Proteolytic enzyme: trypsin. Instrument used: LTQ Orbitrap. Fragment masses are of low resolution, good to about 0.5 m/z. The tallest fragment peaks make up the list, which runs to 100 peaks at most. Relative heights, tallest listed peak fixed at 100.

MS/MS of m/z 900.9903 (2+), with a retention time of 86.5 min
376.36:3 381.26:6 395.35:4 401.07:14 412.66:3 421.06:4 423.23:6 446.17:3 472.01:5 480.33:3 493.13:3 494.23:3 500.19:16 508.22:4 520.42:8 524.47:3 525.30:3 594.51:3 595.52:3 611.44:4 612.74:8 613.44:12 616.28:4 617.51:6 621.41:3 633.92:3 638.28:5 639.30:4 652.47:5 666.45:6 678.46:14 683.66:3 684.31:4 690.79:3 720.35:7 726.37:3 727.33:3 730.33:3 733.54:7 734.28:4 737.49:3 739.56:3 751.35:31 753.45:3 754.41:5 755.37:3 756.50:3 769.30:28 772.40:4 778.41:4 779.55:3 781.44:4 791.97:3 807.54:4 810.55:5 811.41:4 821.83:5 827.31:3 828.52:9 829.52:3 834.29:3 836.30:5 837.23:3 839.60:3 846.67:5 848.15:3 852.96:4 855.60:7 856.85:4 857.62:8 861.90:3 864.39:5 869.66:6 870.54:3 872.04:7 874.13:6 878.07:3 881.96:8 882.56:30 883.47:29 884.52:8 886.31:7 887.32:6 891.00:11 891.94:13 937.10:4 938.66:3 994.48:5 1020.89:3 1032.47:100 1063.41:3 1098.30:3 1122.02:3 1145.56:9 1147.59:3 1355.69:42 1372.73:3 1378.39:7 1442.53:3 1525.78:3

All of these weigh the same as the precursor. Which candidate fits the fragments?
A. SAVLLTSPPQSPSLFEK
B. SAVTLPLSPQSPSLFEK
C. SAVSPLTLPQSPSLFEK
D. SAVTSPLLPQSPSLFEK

Select D (SAVTSPLLPQSPSLFEK).

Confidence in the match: secure
Assignments: {"y_3": 423.23, "y_6": 720.35, "y_9": 1032.47, "y_10": 1145.56, "y_12": 1355.69, "y_12++": 678.46, "b_5": 446.17, "b_8": 769.30, "b_10": 994.48, "b_6-H2O": 525.30, "b_7-H2O": 638.28, "b_8-H2O": 751.35, "prec-H2O++": 891.94}